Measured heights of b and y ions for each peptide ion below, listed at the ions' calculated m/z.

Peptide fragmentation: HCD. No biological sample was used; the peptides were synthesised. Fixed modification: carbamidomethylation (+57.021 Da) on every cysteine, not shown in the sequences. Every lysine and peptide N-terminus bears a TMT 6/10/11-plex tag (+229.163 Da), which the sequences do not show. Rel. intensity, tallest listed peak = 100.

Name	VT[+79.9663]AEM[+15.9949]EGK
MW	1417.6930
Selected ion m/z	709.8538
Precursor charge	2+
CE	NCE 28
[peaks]
mz: 709.375 | i: 100 | id: y4
mz: 909.455 | i: 36 | id: y6
mz: 510.253 | i: 25 | id: b2
mz: 329.239 | i: 23 | id: b1
mz: 433.297 | i: 20 | id: y2
mz: 581.290 | i: 8 | id: b3
mz: 562.340 | i: 7 | id: y3
mz: 838.418 | i: 7 | id: y5
mz: 376.276 | i: 5 | id: y1
mz: 986.410 | i: 4 | id: b6
mz: 857.368 | i: 3 | id: b5
mz: 1090.469 | i: 2 | id: y7
//

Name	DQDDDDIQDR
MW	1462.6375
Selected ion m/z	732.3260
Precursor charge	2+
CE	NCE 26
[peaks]
mz: 933.364 | i: 100 | id: b6
mz: 531.289 | i: 88 | id: y4
mz: 175.119 | i: 61 | id: y1
mz: 1289.533 | i: 60 | id: b9
mz: 646.315 | i: 52 | id: y5
mz: 818.337 | i: 47 | id: b5
mz: 703.310 | i: 40 | id: b4
mz: 588.283 | i: 38 | id: b3
mz: 761.342 | i: 37 | id: y6
mz: 876.369 | i: 34 | id: y7
mz: 345.197 | i: 22 | id: b1
mz: 1046.448 | i: 16 | id: b7
mz: 1119.455 | i: 16 | id: y9
mz: 991.396 | i: 6 | id: y8
mz: 1174.506 | i: 6 | id: b8
mz: 473.256 | i: 5 | id: b2
mz: 418.204 | i: 4 | id: y3
//

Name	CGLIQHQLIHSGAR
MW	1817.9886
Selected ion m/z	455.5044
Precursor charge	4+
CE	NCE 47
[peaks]
mz: 447.222 | i: 100 | id: b2
mz: 390.201 | i: 94 | id: b1
mz: 560.306 | i: 67 | id: b3
mz: 175.119 | i: 38 | id: y1
mz: 527.268 | i: 21 | id: y5
mz: 673.390 | i: 21 | id: b4
mz: 801.449 | i: 17 | id: b5
mz: 303.178 | i: 14 | id: y3
mz: 640.353 | i: 11 | id: y6
mz: 753.437 | i: 8 | id: y7
mz: 264.138 | i: 6 | id: y5(2+)
mz: 469.758 | i: 6 | id: b6(2+)
mz: 881.495 | i: 6 | id: y8
mz: 246.156 | i: 3 | id: y2
mz: 533.787 | i: 3 | id: b7(2+)
mz: 938.508 | i: 1 | id: b6
//

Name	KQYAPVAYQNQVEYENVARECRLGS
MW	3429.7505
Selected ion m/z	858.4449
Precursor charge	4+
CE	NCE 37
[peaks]
mz: 475.297 | i: 100 | id: b4(2+)
mz: 439.779 | i: 71 | id: b3(2+)
mz: 608.876 | i: 64 | id: b7(2+)
mz: 573.358 | i: 54 | id: b6(2+)
mz: 358.247 | i: 28 | id: b2(2+)
mz: 523.824 | i: 21 | id: b5(2+)
mz: 690.408 | i: 20 | id: b8(2+)
mz: 1241.593 | i: 18 | id: y21(2+)
mz: 1143.532 | i: 17 | id: y19(2+)
mz: 962.453 | i: 15 | id: y16(2+)
mz: 581.293 | i: 14 | id: y10(2+)
mz: 592.287 | i: 14 | id: y5
mz: 727.346 | i: 14 | id: y12(2+)
mz: 754.437 | i: 13 | id: b9(2+)
mz: 949.587 | i: 13 | id: b4
mz: 1108.013 | i: 12 | id: y18(2+)
mz: 841.402 | i: 9 | id: y14(2+)
mz: 1026.482 | i: 9 | id: y17(2+)
mz: 294.218 | i: 8 | id: b1(2+)
mz: 811.459 | i: 8 | id: b10(2+)
mz: 791.868 | i: 7 | id: y13(2+)
mz: 878.550 | i: 7 | id: b3
mz: 587.428 | i: 6 | id: b1
mz: 875.488 | i: 6 | id: b11(2+)
mz: 905.431 | i: 6 | id: y15(2+)
mz: 715.487 | i: 5 | id: b2
mz: 1193.066 | i: 4 | id: y20(2+)
mz: 432.257 | i: 3 | id: y4
mz: 1216.745 | i: 3 | id: b7
mz: 1277.111 | i: 3 | id: y22(2+)
mz: 645.815 | i: 2 | id: y11(2+)
mz: 989.544 | i: 2 | id: b13(2+)
mz: 1145.708 | i: 2 | id: b6
mz: 474.738 | i: 1 | id: y8(2+)
mz: 828.064 | i: 1 | id: y21(3+)
mz: 925.022 | i: 1 | id: b12(2+)
mz: 1358.643 | i: 1 | id: y23(2+)
mz: 1379.809 | i: 1 | id: b8
//

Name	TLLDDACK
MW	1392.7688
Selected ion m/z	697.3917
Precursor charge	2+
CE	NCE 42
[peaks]
mz: 331.218 | i: 100 | id: b1
mz: 444.302 | i: 63 | id: b2
mz: 607.344 | i: 58 | id: y3
mz: 787.440 | i: 49 | id: b5
mz: 376.276 | i: 41 | id: y1
mz: 672.413 | i: 39 | id: b4
mz: 536.306 | i: 32 | id: y2
mz: 722.370 | i: 29 | id: y4
mz: 557.386 | i: 23 | id: b3
mz: 837.397 | i: 18 | id: y5
mz: 950.481 | i: 11 | id: y6
mz: 858.477 | i: 9 | id: b6
mz: 1063.566 | i: 7 | id: y7
mz: 1018.508 | i: 4 | id: b7
//

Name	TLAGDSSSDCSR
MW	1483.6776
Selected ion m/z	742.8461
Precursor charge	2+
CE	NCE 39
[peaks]
mz: 422.182 | i: 100 | id: y3
mz: 798.305 | i: 82 | id: y7
mz: 331.218 | i: 55 | id: b1
mz: 687.387 | i: 55 | id: b5
mz: 444.302 | i: 39 | id: b2
mz: 1063.510 | i: 37 | id: b9
mz: 515.339 | i: 30 | id: b3
mz: 175.119 | i: 29 | id: y1
mz: 1041.390 | i: 27 | id: y10
mz: 970.353 | i: 21 | id: y9
mz: 1154.474 | i: 20 | id: y11
mz: 774.419 | i: 14 | id: b6
mz: 262.151 | i: 9 | id: y2
mz: 861.452 | i: 9 | id: b7
mz: 572.361 | i: 8 | id: b4
mz: 1310.573 | i: 8 | id: b11
mz: 913.332 | i: 7 | id: y8
mz: 948.484 | i: 6 | id: b8
mz: 624.241 | i: 5 | id: y5
mz: 711.273 | i: 4 | id: y6
mz: 537.209 | i: 3 | id: y4
mz: 1223.541 | i: 3 | id: b10
//

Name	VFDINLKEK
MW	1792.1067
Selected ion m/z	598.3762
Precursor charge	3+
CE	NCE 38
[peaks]
mz: 601.897 | i: 100 | id: y6(2+)
mz: 591.334 | i: 89 | id: b3
mz: 329.239 | i: 61 | id: b1
mz: 376.276 | i: 61 | id: y1
mz: 732.945 | i: 61 | id: y8(2+)
mz: 505.318 | i: 22 | id: y2
mz: 488.334 | i: 17 | id: y4(2+)
mz: 545.355 | i: 17 | id: y5(2+)
mz: 659.411 | i: 17 | id: y7(2+)
mz: 709.426 | i: 17 | id: b8(2+)
mz: 431.792 | i: 11 | id: y3(2+)
mz: 476.307 | i: 11 | id: b2
mz: 704.418 | i: 11 | id: b4
mz: 862.576 | i: 11 | id: y3
mz: 644.905 | i: 6 | id: b7(2+)
mz: 931.545 | i: 6 | id: b6
//

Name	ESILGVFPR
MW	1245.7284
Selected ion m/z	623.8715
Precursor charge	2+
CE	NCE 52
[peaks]
mz: 446.245 | i: 100 | id: b2
mz: 559.329 | i: 78 | id: b3
mz: 729.434 | i: 73 | id: b5
mz: 359.213 | i: 54 | id: b1
mz: 175.119 | i: 46 | id: y1
mz: 672.413 | i: 39 | id: b4
mz: 272.172 | i: 35 | id: y2
mz: 419.240 | i: 10 | id: y3
mz: 575.330 | i: 7 | id: y5
mz: 688.414 | i: 5 | id: y6
mz: 801.498 | i: 5 | id: y7
mz: 888.530 | i: 5 | id: y8
mz: 828.503 | i: 4 | id: b6
mz: 518.309 | i: 2 | id: y4
//